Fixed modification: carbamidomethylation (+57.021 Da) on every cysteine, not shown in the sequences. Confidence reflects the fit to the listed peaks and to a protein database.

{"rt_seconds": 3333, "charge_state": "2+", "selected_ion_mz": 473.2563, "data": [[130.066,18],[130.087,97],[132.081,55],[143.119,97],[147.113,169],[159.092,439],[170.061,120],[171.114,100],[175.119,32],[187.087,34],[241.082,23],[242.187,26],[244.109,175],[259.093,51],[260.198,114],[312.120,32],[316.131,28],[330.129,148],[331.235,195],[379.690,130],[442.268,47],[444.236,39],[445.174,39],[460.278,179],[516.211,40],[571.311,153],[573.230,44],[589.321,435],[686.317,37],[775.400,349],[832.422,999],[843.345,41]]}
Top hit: LGWEEALK
Estimated confidence: 99%
Alternatives: -
Precursor mass error: +1.4 ppm; Protein: Nebulin (Neb, A0A571BF58); Protein positions: 2269-2276; Protein's organism: Mus musculus; Observed mass: 944.498 Da; Order not fixed by the main ion series: none
Annotation: y(1) 147.113; y(2) 260.198; y(3) 331.235; y(4) 460.278; y(5) 589.321; y(6) 775.400; y(7) 832.422; b(2) 171.114; b(6) 686.317; y(1)-NH3 130.087; y(2)-H2O 242.187; y(4)-H2O 442.268; y(5)-H2O 571.311; y(6)-NH3++ 379.690; a(2) 143.119; internal EE-H2O 241.082; internal GW 244.109; internal EE 259.093; internal EEA-H2O 312.120; internal WE 316.131; internal EEA 330.129; internal WEE 445.174; internal WEEA 516.211; imm(W) 159.092

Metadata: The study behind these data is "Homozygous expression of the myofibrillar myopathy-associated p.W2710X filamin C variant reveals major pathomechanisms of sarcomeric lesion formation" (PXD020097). The sample was sourced from Mus musculus. Laser microdissection of type I and II soleus fiber sarcoplasm; formic acid lysis, reduction/alkylation, tryptic digestion; ~200 ng peptides on UltiMate 3000 nano LC coupled to Q Exactive, label-free DDA; Mascot search, spectral counting. Digestion was done with trypsin. Spectra were acquired on Q Exactive.